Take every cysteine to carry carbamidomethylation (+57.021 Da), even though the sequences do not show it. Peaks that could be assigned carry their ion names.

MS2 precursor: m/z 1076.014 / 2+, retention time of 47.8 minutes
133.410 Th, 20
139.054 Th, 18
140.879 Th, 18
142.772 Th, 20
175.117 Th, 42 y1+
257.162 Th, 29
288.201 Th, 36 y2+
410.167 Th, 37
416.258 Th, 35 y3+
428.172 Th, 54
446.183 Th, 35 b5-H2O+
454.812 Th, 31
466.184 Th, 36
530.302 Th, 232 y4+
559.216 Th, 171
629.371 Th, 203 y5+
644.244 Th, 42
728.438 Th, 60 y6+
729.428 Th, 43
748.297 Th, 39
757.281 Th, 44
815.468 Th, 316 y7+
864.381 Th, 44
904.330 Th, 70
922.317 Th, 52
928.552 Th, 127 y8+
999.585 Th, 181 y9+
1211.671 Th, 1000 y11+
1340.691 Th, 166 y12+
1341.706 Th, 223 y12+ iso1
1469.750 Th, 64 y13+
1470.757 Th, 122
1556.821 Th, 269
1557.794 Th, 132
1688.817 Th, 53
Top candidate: SSTSTMSEEPDALSVVNQLR (confidence 99%)
Mods: none
Elemental formula: C87H147N25O36S
Theoretical neutral mass: 2150.0161 Da
Share of listed intensity explained: 67%
From protein: Armadillo repeat-containing protein 1 (ARMC1, Q9NVT9)
Species: Homo sapiens
Residues the ladder does not order: S1-S7, P10-D11

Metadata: Taxon: Homo sapiens. The fragments were produced by HCD.